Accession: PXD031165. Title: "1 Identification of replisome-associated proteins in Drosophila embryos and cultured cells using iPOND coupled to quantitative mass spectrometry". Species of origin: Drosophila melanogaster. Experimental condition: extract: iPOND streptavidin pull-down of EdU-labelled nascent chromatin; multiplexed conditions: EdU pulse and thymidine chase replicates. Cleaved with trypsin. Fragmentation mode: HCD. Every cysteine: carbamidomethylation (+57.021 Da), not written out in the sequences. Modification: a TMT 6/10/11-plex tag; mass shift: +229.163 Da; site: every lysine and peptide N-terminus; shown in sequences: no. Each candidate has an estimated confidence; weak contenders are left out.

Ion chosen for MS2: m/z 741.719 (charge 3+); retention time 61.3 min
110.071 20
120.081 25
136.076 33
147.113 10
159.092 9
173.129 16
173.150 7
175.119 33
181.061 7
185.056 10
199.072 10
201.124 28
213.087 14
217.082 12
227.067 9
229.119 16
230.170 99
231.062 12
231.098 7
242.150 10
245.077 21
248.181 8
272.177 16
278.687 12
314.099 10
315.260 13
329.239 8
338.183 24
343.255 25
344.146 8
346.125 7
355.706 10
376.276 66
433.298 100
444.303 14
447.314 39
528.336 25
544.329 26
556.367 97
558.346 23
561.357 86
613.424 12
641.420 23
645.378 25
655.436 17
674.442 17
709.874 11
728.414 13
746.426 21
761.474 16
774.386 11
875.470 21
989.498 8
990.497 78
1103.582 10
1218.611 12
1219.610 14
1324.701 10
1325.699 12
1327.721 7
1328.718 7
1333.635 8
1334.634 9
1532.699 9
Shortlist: {"ITNSTEDLDDESIQGK": "high, 99%"}
Modified residues: only the fixed ones; Elemental formula: C87[13C]8H157N21[15N]2O37; Share of listed intensity explained: 62%; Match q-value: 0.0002; Observed mass: 2222.135 Da; Stretches of unproven order: none
Explained peaks: 376.276 -> y1+; 433.298 -> y2+; 561.357 -> y3+; 674.442 -> y4+; 761.474 -> y5+; 343.255 -> b1+; 444.303 -> b2+; 558.346 -> b3+; 645.378 -> b4+; 746.426 -> b5+; 875.470 -> b6+; 990.497 -> b7+; 1103.582 -> b8+; 1218.611 -> b9+; 1333.635 -> b10+; 544.329 -> y3-NH3+; 728.414 -> b5-H2O+; 315.260 -> a1+; 173.129 -> internal SI-CO; 199.072 -> internal ES-H2O; 201.124 -> internal SI; 213.087 -> internal TE-H2O; 217.082 -> internal ES; 227.067 -> internal ED-H2O; 229.119 -> internal DL; 231.062 -> internal DD; 231.098 -> internal TE; 242.150 -> internal IQ; 245.077 -> internal ED; 344.146 -> internal DLD; 346.125 -> internal TED; 230.170 -> whole tag; 1219.610 -> b9+ 13C; 1334.634 -> b10+ 13C